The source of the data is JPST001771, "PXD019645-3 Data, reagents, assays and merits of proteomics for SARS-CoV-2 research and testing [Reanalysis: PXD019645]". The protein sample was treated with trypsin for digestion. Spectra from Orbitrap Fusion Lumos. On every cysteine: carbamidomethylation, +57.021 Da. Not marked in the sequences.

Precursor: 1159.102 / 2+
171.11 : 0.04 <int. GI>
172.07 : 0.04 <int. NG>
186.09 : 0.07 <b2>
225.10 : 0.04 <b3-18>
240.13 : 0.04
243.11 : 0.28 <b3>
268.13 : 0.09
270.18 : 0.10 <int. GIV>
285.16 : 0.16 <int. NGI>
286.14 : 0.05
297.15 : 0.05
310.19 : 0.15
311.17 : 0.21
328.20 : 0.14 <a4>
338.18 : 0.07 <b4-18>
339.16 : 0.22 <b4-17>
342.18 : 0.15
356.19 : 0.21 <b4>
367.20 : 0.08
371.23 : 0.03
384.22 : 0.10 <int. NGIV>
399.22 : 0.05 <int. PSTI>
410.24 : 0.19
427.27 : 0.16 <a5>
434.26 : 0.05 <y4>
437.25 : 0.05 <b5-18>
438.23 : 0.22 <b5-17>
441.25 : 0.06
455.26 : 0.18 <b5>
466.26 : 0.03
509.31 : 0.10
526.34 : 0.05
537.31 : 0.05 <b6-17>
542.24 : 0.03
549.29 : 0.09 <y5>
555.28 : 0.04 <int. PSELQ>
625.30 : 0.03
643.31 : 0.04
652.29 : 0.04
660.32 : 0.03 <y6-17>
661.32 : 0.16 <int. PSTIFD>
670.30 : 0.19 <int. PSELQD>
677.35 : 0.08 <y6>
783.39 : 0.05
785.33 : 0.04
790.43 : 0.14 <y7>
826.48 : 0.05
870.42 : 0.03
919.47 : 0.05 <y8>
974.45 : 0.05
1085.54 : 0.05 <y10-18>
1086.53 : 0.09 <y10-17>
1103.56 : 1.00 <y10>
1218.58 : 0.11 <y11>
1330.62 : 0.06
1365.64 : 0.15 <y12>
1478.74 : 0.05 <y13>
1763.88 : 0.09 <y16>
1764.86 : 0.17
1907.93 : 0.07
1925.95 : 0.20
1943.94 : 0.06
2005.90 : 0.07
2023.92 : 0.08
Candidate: ANGIVVPSTIFDPSELQDLSSK
Certainty: 98%
Modified residues: none; Calculated mass: 2316.1849 Da; Matched intensity: 66%; Bond coverage: 14 of 21; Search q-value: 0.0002; Precursor neutral mass: 2316.189 Da